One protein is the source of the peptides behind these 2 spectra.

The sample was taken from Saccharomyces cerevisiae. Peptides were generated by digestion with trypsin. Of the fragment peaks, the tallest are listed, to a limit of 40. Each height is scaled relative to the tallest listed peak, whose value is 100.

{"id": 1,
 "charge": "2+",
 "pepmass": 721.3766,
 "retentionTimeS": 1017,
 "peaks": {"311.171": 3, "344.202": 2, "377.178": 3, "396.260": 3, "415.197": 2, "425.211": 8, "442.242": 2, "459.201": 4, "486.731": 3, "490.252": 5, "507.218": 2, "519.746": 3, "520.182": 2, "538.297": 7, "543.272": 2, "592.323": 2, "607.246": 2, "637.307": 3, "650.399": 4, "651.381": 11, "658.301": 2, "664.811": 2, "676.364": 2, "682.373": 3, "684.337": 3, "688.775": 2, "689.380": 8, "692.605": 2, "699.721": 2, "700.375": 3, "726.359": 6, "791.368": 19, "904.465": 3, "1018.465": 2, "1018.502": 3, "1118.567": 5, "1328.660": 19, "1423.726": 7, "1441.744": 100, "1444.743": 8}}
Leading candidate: IPNVNIPGM(ox)LSDR
Assignment confidence: near certain, 98%
Fragment assignments: y3 377.178, y4 490.252, y5 637.307, y7 791.368, y8 904.465, y9 1018.502, y12 1328.660, b5 538.297, b6 651.381, precursor-64^2 689.380, precursor 1441.744, internal-PNV 311.171, internal-IPGM(ox) 415.197, internal-PNVN 425.211

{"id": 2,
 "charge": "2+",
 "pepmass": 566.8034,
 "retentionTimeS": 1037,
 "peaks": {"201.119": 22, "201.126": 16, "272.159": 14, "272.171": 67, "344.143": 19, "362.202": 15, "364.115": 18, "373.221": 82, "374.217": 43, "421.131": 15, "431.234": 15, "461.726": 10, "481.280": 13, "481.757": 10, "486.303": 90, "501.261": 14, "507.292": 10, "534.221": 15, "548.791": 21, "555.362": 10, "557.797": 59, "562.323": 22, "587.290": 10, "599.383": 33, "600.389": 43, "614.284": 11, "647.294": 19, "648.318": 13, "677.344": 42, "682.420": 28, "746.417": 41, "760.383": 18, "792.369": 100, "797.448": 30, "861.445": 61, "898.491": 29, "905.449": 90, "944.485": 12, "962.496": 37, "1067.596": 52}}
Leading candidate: GLTDM(ox)LLTPR
Assignment confidence: near certain, 99%
Fragment assignments: y2 272.171, y3 373.221, y4 486.303, y5 599.383, y6 746.417, y7^2 431.234, y8 962.496, y8^2 481.757, b3 272.159, b5 534.221, b6 647.294, b7 760.383, b8 861.445, y6-64 682.420, y7-64 797.448, y8-64 898.491, y8-18 944.485, precursor-18^2 557.797, internal-TDM(ox) 364.115

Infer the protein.
Target of rapamycin complex 1 subunit KOG1 (KOG1, P38873).